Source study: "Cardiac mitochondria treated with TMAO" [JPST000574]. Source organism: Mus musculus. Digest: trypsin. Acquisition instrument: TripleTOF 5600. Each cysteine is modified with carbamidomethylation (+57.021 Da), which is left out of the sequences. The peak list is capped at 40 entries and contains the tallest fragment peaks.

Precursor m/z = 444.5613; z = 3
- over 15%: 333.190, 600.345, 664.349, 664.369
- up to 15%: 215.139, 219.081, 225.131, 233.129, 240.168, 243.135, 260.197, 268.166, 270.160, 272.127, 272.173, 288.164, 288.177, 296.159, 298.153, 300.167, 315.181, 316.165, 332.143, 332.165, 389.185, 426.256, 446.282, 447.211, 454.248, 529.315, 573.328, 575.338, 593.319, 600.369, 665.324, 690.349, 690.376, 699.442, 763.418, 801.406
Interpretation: ELAEAQDDSILK
Assignment confidence: 90%
PTMs: none
Mass error: +0.3 ppm
Bonds covered: 4 of 11
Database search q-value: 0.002
From protein: ATP synthase F(0) complex subunit e, mitochondrial (Atp5me, Q06185)
Species: Mus musculus
Residues the ladder does not order: E1-L2, A3-Q6, D8-I10, L11-K12
What each peak is: a2 215.139, b2 243.135, y2 260.197, y5²⁺ 288.177, b3-H2O 296.159, y5 575.338, y6 690.376, y7-NH3 801.406